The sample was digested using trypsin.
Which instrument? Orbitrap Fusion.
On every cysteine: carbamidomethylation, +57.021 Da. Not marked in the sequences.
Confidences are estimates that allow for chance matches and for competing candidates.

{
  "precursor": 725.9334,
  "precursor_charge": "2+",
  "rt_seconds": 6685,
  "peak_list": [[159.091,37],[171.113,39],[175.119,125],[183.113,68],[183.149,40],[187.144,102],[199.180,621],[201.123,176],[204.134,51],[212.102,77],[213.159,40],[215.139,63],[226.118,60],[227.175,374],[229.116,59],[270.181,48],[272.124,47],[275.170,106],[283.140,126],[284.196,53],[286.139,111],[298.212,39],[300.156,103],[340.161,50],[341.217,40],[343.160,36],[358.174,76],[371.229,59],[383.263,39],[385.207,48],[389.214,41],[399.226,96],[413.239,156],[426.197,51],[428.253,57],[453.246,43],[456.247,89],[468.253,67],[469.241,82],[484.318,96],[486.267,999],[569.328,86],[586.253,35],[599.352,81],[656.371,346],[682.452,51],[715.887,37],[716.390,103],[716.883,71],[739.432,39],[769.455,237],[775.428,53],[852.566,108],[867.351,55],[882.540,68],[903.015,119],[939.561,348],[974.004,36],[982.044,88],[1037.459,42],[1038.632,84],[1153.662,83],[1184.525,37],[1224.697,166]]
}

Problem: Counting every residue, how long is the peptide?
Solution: Number of residues: 15.

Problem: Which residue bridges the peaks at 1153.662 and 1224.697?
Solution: The match is alanine (A): gap 71.035, residue mass 71.037.

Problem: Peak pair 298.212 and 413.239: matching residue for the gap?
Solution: A difference of 115.027 is observed; it matches aspartate (D), residue mass 115.027.

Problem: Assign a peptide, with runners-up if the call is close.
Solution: LIADVGLLGLPNAGK
Probability correct: 0.99

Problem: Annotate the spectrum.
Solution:
ion	m/z
y2	204.134
y3	275.170
y4	389.214
y5	486.267
y6	599.352
y7	656.371
y8	769.455
y9	882.540
y10	939.561
y11	1038.632
y12	1153.662
y13	1224.697
b2	227.175
b3	298.212
b4	413.239
b6	569.328
y5-NH3	469.241
a2	199.180
int. GL	171.113
int. PN	212.102
int. VGL	270.181
int. DVG	272.124
int. PNA	283.140
int. GLL	284.196
int. ADV	286.139
int. IAD	300.156
int. PNAG	340.161
int. GLLG	341.217
int. ADVG	343.160
int. VGLL	383.263
int. DVGL	385.207
int. IADV	399.226

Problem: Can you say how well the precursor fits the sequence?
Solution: The calculated m/z comes out at 725.9350, for an error of -2.3 ppm.